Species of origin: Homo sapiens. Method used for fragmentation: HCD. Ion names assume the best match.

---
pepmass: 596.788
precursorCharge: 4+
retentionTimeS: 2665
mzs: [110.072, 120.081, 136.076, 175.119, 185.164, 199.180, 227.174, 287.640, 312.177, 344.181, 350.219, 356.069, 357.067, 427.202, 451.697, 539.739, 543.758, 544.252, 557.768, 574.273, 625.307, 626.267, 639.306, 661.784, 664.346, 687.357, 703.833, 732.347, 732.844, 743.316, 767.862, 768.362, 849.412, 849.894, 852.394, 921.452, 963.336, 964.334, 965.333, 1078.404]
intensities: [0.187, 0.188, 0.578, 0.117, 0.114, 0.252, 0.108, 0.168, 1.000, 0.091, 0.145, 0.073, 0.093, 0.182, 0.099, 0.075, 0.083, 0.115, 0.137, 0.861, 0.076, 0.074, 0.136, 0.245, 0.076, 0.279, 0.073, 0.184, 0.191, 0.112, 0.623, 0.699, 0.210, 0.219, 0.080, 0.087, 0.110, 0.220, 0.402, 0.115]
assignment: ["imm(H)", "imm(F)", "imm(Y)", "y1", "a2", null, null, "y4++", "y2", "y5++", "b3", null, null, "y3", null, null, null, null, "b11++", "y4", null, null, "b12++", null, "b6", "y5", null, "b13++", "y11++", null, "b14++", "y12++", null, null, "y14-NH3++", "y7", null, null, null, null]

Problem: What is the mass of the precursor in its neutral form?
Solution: Neutral mass = 4 × (m/z − 1.00728) = 2383.123 Da.

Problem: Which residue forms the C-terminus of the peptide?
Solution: R (arginine).

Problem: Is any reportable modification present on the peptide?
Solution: Nope.

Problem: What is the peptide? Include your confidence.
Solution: LVHEGQANAGHYWAYIFDHR (99%)